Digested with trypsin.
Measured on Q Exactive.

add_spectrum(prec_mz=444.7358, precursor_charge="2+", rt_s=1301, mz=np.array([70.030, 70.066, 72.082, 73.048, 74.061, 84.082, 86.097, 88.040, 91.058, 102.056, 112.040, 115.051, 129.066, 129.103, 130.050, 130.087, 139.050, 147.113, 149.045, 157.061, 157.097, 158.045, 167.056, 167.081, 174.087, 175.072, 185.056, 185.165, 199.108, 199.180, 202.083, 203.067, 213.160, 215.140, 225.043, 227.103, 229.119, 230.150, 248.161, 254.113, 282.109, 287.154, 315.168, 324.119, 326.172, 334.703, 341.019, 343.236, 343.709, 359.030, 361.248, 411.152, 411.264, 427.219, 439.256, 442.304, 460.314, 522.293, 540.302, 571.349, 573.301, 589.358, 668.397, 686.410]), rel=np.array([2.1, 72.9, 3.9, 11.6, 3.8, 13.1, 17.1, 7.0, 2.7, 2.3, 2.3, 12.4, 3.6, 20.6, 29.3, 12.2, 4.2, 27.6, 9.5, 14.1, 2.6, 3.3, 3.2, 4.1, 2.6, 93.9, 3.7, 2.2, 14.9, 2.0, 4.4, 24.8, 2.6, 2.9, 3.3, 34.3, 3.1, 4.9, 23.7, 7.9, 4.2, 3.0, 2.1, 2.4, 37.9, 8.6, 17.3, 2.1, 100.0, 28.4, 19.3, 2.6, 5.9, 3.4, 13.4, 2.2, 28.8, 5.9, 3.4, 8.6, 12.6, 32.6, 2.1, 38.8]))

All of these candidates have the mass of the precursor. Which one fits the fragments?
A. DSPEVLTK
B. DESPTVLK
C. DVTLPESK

A, sequence DSPEVLTK. Per candidate, the matched b and y ions number 8 for A, 2 for B and 1 for C.

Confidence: near certain, 99%
Matched peaks:
* 70.066 = immonium P
* 72.082 = immonium V
* 74.061 = immonium T
* 84.082 = immonium K-NH3
* 86.097 = immonium L/I
* 88.040 = a1
* 102.056 = immonium E
* 129.103 = y1-H2O
* 130.087 = y1-NH3
* 147.113 = y1
* 175.072 = a2
* 185.056 = b2-H2O
* 185.165 = int. VL-CO
* 199.108 = int. PE-CO
* 203.067 = b2
* 213.160 = int. VL
* 215.140 = int. LT
* 227.103 = int. PE
* 229.119 = int. EV
* 230.150 = y2-H2O
* 248.161 = y2
* 282.109 = b3-H2O
* 326.172 = int. PEV
* 334.703 = y6-H2O(2+)
* 343.236 = y3-H2O
* 343.709 = y6(2+)
* 361.248 = y3
* 411.152 = b4-H2O
* 439.256 = int. PEVL
* 442.304 = y4-H2O
* 460.314 = y4
* 540.302 = int. PEVLT
* 571.349 = y5-H2O
* 589.358 = y5
* 668.397 = y6-H2O
* 686.410 = y6